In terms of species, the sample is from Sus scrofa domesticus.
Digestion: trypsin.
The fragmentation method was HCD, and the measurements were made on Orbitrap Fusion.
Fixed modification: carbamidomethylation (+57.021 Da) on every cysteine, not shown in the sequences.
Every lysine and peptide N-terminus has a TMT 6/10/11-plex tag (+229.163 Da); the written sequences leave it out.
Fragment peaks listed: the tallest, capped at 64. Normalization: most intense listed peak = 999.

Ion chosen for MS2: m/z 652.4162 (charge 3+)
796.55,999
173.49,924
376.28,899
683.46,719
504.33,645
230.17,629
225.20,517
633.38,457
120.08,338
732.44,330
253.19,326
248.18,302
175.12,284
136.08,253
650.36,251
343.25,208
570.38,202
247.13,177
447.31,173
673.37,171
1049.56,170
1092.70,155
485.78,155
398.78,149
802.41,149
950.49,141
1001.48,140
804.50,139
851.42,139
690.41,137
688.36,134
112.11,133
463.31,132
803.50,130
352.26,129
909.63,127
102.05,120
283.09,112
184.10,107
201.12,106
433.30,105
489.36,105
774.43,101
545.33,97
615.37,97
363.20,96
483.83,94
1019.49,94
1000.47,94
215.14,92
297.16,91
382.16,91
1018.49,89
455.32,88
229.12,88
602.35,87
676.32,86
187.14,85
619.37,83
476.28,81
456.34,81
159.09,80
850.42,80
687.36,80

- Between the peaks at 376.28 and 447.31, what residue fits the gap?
  The observed gap, 71.03, agrees with the residue mass of alanine (A), 71.04.

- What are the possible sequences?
  IIGGLLLGGSLVEGAK
Probability: 99%

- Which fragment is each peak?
  y1 = 376.28, y2 = 447.31, y3 = 504.33, y4 = 633.38, y5 = 732.44, b1 = 343.25, b2 = 456.34, b4 = 570.38, b5 = 683.46, b6 = 796.55, b7 = 909.63, y4-H2O = 615.37, b10-H2O = 1092.70, imm E = 102.05, cleaved tag = 230.17

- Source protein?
  Ryanodine receptor 2 (A0A4X1UPM2), residues 4308 to 4323 (other genes whose proteins hold it: 13).

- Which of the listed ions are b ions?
  b1, b2, b4, b5, b6 and b7.

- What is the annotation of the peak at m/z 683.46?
  You are looking at b5 at m/z 683.46, which corresponds to the first 5 residues (IIGGL), charge 1+.

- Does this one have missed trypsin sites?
  There are none.